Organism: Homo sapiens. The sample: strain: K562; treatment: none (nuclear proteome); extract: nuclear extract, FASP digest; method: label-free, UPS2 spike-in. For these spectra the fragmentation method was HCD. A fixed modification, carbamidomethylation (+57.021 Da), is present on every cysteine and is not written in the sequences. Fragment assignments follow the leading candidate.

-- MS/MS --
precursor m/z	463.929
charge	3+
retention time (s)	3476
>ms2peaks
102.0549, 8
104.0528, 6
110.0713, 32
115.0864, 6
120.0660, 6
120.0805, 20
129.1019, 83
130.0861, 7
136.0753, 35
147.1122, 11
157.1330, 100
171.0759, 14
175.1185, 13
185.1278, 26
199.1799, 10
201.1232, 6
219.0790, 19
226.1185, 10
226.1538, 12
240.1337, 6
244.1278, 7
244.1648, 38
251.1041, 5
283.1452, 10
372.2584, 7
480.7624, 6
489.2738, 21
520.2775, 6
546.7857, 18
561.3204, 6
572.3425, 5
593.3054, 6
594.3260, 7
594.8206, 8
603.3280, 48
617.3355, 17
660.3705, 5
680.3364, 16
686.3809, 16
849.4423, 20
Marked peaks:
y1+ 147.11
y2+ 244.16
y3+ 372.26
y5+ 572.34
y6+ 686.38
y7+ 849.44
y8++ 489.27
y9++ 546.79
y10++ 603.33
b2+ 185.13
y1-H2O+ 129.10
y1-NH3+ 130.09
y2-H2O+ 226.15
y8-NH3++ 480.76
y10-H2O++ 594.33
y10-NH3++ 594.82
a2+ 157.13
DK internal 244.13
LDKY internal 520.28
immonium E 102.05
immonium Y 136.08
Leading candidate: ALLDKYNAEKPK (confidence 99%)
PTMs: none; Bonds covered: 9 of 11; Protein: Catalase (CAT, P04040); Protein positions: 495-506; Organism: Homo sapiens; Neutral mass: 1388.765 Da; Order not shown by the fragments: A1-L2, A8-E9